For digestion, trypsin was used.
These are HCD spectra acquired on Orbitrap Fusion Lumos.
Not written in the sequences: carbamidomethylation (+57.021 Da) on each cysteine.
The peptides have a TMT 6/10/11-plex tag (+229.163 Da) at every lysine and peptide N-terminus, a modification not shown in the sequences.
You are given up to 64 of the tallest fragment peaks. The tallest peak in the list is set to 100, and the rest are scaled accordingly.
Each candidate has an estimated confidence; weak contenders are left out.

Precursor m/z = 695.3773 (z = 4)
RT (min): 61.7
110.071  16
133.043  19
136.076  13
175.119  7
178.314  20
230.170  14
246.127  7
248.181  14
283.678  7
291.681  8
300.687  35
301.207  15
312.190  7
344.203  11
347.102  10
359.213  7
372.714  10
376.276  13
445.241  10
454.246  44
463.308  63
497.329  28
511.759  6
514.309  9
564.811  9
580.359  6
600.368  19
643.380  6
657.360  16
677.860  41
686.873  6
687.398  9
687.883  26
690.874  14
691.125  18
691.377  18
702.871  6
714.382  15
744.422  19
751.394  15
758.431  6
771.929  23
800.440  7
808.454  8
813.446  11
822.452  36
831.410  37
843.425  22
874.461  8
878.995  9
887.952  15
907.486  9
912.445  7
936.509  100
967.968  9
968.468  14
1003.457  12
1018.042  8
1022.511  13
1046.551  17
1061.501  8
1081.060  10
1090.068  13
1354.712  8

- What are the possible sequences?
  EVISNVRPYSPATIDYGSHSK
Confidence in the match: near certain

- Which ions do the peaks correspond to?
  376.276 y1 +K; 463.308 y2 +S; 600.368 y3 +H; 300.687 y3++; 687.398 y4 +S; 344.203 y4++; 744.422 y5 +G; 372.714 y5++; 907.486 y6 +Y; 454.246 y6++; 1022.511 y7 +D; 511.759 y7++; 702.871 y11++; 359.213 b1 +E; 514.309 b7++; 687.883 b10++ +PYS; 771.929 b12++ +PA; 822.452 b13++ +T; 878.995 b14++ +I; 936.509 b15++ +D; 1018.042 b16++ +Y; 1046.551 b17++ +G; 1090.068 b18++ +S; 291.681 y3-H2O++; 445.241 y6-H2O++; 813.446 b13-H2O++; 1081.060 b18-H2O++; 690.874 prec-H2O++++; 691.125 prec-NH3++++; 110.071 Imm-H; 136.076 Imm-Y; 230.170 whole tag; 691.377 prec-NH3++++ M+1

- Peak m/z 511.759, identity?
  The annotation at m/z 511.759 is y7++, which stands for the last 7 residues (DYGSHSK), charge 2+.

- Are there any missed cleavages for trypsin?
  No site was missed.